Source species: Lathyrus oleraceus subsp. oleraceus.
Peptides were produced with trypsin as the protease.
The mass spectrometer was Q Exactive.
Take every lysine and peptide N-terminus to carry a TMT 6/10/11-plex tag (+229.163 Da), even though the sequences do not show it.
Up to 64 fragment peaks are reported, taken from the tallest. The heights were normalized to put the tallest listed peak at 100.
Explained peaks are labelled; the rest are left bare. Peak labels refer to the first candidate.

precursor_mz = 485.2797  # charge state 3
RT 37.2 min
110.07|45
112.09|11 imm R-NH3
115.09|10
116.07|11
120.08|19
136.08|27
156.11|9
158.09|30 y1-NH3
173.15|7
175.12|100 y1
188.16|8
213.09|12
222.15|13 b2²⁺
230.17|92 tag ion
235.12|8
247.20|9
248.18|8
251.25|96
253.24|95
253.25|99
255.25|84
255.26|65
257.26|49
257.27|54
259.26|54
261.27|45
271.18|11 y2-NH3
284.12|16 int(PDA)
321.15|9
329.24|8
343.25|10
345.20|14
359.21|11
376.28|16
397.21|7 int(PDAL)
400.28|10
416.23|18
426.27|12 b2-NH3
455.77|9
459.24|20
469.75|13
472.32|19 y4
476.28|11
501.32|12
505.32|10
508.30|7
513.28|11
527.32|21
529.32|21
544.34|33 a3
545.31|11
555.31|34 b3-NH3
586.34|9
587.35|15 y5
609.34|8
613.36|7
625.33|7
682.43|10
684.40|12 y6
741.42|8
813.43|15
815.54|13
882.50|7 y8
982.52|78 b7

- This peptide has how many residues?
  It contains 11 residues.

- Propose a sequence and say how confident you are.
  GREPTPDALLR
P(correct): 90%

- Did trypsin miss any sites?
  Yes, 1: after R2.

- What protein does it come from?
  oligopeptidase A (KIW84_023900, A0A9D5BCB2, Pisum sativum), residues 769 to 779.

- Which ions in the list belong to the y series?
  y1, y4, y5, y6 and y8.